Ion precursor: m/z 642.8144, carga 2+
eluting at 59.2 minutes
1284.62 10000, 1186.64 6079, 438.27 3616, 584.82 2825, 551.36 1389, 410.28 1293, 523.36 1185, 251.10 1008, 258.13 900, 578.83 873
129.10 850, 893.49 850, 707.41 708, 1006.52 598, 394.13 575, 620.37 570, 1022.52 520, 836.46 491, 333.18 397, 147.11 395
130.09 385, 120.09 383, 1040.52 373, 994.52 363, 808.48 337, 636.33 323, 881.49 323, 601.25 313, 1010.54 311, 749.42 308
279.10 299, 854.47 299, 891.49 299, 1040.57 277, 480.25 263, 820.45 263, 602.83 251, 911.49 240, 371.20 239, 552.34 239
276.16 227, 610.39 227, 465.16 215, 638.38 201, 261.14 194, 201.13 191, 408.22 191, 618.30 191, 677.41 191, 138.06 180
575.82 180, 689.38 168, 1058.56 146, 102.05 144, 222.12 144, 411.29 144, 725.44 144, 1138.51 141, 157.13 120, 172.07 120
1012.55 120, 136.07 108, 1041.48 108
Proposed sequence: DYDAAIEVFNK
Reliability: 0.90
Other possibilities: nothing close
Modifications: none
Theoretical neutral mass: 1283.6034 Da
Error: +8.5 ppm
Share of listed intensity explained: 14%
Bonds covered: 7 of 10
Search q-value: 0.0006
Measured neutral mass: 1283.614 Da
Residues the ladder does not order: D1-Y2, E7-V8, F9-N10
Annotation:
| m/z | ion |
|---|---|
| 102.05 | Imm-E |
| 129.10 | y1-H2O |
| 130.09 | y1-NH3 |
| 136.07 | Imm-Y |
| 147.11 | y1 |
| 251.10 | a2 |
| 279.10 | b2 |
| 394.13 | b3 |
| 408.22 | y3 |
| 465.16 | b4 |
| 636.33 | y5 |
| 749.42 | y6 |
| 820.45 | y7 |
| 891.49 | y8 |
| 1006.52 | y9 |
| 1138.51 | b10 |

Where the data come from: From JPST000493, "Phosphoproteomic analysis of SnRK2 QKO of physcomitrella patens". Sample details: organism: Physcomitrella patens. Proteins were cut into peptides with trypsin. Mass spectrometer: TripleTOF 5600.